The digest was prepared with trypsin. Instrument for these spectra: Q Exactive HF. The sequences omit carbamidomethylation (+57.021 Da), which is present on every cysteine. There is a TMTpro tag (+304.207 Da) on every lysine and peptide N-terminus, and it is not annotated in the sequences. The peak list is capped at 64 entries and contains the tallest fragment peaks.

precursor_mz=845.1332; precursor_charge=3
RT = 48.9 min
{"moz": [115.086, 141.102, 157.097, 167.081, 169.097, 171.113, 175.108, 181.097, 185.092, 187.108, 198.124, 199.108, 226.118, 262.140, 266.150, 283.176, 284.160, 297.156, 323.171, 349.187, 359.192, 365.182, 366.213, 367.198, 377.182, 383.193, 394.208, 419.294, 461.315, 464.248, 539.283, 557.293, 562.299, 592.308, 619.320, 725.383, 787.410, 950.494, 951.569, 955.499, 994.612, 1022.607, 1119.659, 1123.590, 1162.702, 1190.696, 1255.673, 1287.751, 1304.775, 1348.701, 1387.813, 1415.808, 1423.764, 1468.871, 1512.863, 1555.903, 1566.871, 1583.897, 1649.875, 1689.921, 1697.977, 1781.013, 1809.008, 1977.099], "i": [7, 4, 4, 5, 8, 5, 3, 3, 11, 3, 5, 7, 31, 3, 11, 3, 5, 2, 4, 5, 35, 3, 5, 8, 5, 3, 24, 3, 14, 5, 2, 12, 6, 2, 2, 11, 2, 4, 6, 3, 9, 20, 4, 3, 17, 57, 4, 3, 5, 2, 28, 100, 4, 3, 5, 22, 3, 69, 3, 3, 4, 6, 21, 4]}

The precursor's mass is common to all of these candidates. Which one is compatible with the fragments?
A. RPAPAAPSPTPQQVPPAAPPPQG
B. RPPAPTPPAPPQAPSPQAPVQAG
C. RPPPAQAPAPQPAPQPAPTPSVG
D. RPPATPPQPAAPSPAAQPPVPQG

Choose C, RPPPAQAPAPQPAPQPAPTPSVG.

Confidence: near certain
Fragment matches:
141.10 → internal PA-28
157.10 → y2-18
167.08 → internal PS-18
169.10 → internal PA
171.11 → internal PT-28
175.11 → y2
181.10 → internal PT-18
185.09 → internal PS
187.11 → internal SV
198.12 → internal PQ-28
199.11 → internal PT
226.12 → internal PQ
262.14 → y3
266.15 → internal PPA
284.16 → internal PSV
297.16 → internal PAQ
323.17 → internal PQP
359.19 → y4
367.20 → internal PAPT
383.19 → internal PTPS
394.21 → internal PPAQ
461.32 → b1
464.25 → internal PAPTP
539.28 → y6-18
557.29 → y6
562.30 → internal PPPAQA
592.31 → internal PQPAPT
619.32 → internal PQPAPQ
725.38 → y8
950.49 → y10
951.57 → b6
994.61 → a7
1022.61 → b7
1119.66 → b8
1162.70 → a9
1190.70 → b9
1287.75 → b10
1387.81 → a11
1415.81 → b11
1512.86 → b12
1555.90 → a13
1566.87 → b13-17
1583.90 → b13
1781.01 → a15
1809.01 → b15
1977.10 → b17